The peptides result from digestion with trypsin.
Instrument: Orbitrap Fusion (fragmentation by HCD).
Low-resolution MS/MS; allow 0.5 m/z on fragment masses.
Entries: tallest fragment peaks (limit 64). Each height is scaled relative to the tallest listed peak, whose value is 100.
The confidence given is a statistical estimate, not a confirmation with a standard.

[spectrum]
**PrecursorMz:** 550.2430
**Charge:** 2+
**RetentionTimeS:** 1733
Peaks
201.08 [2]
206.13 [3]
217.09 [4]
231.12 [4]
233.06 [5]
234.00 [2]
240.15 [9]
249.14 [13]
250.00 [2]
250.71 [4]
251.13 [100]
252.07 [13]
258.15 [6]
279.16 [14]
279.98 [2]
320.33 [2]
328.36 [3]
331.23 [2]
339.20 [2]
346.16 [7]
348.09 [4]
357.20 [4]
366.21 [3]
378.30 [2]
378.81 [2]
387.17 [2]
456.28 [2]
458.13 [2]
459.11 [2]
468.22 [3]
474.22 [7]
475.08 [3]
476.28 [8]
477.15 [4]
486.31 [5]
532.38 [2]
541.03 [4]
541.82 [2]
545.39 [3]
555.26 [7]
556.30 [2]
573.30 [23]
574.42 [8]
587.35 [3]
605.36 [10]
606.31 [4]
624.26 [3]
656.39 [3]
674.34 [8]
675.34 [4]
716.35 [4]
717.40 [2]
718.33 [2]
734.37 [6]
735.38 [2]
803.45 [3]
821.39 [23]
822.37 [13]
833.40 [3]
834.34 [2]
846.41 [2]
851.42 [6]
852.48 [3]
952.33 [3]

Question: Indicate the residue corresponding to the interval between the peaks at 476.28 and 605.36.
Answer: That is a gap of 129.08, so it matches glutamate (E) (residue mass 129.04).

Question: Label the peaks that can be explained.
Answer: 231.12 (y2-H2O), 249.14 (y2), 251.13 (a2), 279.16 (b2), 366.21 (b3), 476.28 (y4), 587.35 (y5-H2O), 605.36 (y5), 624.26 (b5), 716.35 (y6-H2O), 803.45 (y7-H2O), 821.39 (y7), 822.37 (y7 13C), 833.40 (b7-H2O), 851.42 (b7), 852.48 (b7 13C)

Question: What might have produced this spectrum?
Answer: DYSEEKVTE (confidence 0.99)

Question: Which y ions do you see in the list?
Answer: y2, y4, y5 and y7.

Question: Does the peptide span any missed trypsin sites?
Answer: Missed cleavage count: 1; located after K6.

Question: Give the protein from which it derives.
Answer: Splicing factor Cactin (CTN, F4I2J8), residues 84 to 92; number of other genes with the same peptide: 2.

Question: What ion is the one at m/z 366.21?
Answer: The peak at m/z 366.21 is b3: the first 3 residues (DYS), charge 1+.